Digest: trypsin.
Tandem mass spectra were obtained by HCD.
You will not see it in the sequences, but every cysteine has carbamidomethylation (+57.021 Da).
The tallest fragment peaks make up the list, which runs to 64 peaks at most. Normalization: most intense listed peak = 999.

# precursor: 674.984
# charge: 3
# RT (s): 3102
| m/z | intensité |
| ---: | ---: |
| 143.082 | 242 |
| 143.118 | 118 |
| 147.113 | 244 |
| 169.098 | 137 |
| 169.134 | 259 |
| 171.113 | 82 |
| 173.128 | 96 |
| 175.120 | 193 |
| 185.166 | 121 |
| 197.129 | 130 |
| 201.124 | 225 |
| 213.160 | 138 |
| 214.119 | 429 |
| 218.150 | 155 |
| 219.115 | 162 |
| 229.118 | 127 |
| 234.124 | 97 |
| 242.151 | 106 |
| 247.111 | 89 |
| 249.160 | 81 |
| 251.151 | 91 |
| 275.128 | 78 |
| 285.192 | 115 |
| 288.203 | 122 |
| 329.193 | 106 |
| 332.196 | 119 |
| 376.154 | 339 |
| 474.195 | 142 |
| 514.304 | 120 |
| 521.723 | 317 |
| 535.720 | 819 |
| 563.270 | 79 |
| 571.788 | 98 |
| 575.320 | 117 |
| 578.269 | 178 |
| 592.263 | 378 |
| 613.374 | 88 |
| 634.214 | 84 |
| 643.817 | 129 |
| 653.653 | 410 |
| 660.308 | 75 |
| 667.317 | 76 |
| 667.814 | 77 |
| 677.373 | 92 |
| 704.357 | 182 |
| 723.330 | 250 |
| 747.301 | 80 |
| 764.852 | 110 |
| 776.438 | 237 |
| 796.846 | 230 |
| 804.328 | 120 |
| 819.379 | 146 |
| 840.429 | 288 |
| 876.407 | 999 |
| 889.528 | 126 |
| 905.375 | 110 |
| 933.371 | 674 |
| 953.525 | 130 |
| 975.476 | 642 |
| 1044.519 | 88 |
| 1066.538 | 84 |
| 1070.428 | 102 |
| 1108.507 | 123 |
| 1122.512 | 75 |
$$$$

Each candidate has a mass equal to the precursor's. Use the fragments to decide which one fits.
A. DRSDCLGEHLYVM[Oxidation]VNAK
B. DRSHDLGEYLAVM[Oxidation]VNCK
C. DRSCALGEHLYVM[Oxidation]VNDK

A
Looking at matched b and y ions, we get 16 for A, 2 for B and 2 for C.

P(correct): 0.99
Assignments: 147.113: y1; 218.150: y2; 332.196: y3; 677.373: y6; 840.429: y7; 953.525: y8; 876.407: y15^2; 474.195: b4; 747.301: b6; 804.328: b7; 933.371: b8; 1070.428: b9; 535.720: b9^2; 592.263: b10^2; 723.330: b12^2; 796.846: b13^2; 201.124: y2-NH3; 905.375: a8; 653.653: p-CH4SO^3; 143.118: LG-CO internal; 171.113: LG internal; 214.119: VN internal; 219.115: VM[Oxidation]-CO internal; 247.111: VM[Oxidation] internal; 251.151: HL internal
Likely co-fragmented peptide: DLM[Oxidation]VGDEASELR/2 at m/z 675.81, with 175.120: y1; 229.118: b2; 288.203: y2; 376.154: b3; 575.320: y5; 704.357: y6; 975.476: y9; 1122.512: y10